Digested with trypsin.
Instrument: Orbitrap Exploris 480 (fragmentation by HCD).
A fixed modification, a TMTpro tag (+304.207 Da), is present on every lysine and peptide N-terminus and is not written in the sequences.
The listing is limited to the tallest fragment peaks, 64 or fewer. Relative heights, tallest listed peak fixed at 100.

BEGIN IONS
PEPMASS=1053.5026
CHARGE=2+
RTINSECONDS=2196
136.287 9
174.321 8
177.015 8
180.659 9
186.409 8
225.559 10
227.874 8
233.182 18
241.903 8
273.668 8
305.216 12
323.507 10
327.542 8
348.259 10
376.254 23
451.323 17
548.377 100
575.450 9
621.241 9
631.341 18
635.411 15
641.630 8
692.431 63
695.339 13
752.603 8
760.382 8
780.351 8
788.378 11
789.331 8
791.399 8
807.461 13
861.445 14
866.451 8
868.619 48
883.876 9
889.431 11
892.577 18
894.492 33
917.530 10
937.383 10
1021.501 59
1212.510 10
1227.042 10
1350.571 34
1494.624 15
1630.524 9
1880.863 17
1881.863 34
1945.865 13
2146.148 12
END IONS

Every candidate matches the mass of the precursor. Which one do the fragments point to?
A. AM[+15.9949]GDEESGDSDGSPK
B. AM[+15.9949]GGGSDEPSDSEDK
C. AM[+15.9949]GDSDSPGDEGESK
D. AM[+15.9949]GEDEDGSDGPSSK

AM[+15.9949]GDEESGDSDGSPK, option A.

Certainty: 99%
Identified fragments: 305.22 is intact tag; 348.26 is a1; 376.25 is b1; 451.32 is y1; 548.38 is y2; 631.34 is b4-CH4SO; 635.41 is y3; 692.43 is y4; 695.34 is b4; 760.38 is b5-CH4SO; 807.46 is y5; 889.43 is b6-CH4SO; 894.49 is y6; 1021.50 is p-CH4SO²⁺; 1212.51 is b9; 1350.57 is b11-CH4SO; 1494.62 is b13-CH4SO